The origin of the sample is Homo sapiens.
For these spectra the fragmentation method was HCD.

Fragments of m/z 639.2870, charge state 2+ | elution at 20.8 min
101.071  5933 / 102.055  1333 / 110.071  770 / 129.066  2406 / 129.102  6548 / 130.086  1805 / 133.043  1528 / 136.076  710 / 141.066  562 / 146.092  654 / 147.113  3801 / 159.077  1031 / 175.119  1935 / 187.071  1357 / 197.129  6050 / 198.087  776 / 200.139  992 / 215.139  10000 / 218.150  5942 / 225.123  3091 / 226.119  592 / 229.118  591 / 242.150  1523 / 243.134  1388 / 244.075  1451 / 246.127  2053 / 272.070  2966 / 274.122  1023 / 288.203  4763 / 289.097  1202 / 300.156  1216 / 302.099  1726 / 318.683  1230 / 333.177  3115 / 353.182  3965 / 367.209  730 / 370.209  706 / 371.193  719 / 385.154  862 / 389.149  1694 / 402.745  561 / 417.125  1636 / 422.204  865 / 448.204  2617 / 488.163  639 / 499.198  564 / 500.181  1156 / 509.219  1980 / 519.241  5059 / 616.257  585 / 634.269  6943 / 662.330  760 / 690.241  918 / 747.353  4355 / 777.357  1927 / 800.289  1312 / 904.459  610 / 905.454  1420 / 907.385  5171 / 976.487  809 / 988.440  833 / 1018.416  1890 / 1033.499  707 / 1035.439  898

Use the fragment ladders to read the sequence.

The precursor at m/z 639.2870, charge 2+, has a neutral mass of 1276.559 Da.

From a start of water plus a proton (19.018), the y ions read from the C-terminal end:
y1 147.113: +128.095 = K
y2 218.150: +71.037 = A
y3 333.177: +115.027 = D
y4 448.204: +115.027 = D
y5 519.241: +71.037 = A
y6 634.269: +115.028 = D
y7 747.353: +113.084 = L/I
y8 907.385: +160.032 = C(+57.02)
y9 1035.439: +128.054 = Q
Going from the last y ion to the whole peptide (MH+): 242.13 = a gap that fits E + L/I, or K + N (order open)

b ions, from the N-terminus, starting at a proton (1.007):
b2 243.134: +242.127 = a gap that fits E + L/I, or K + N (order open)
b3 371.193: +128.059 = Q

What the steps support is [gap 242.127]QC(+57.02)LDADDAK; they leave the rest open. L stands for leucine or isoleucine, which have the same mass.

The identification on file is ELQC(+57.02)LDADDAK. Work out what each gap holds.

EL weighs 242.127, for the gap of 242.127.
The peptide's calculated mass is 1276.561 Da.

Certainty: very high
What each peak is: y1 +K (147.113), y2 +A (218.150), y3 +D (333.177), y4 +D (448.204), y5 +A (519.241), y6 +D (634.269), y7 +L (747.353), y8 +C(+57.02) (907.385), y9 +Q (1035.439), b2 +EL (243.134), b3 +Q (371.193), y1-18 (129.102), y1-17 (130.086), y2-18 (200.139), y6-18 (616.257), y9-17 (1018.416), y9-18(2+) (509.219), b2-18 (225.123), b3-18 (353.182), a1 (102.055), a2 (215.139), int DA-28 (159.077), int DA (187.071), int LD (229.118), int LQ (242.150), int C(+57.02)L-28 (246.127), int C(+57.02)L (274.122), int QC(+57.02) (289.097), int LDA (300.156), int DAD (302.099), int C(+57.02)LD (389.149), int DADD (417.125), Q immonium (101.071), C(cam) immonium (133.043)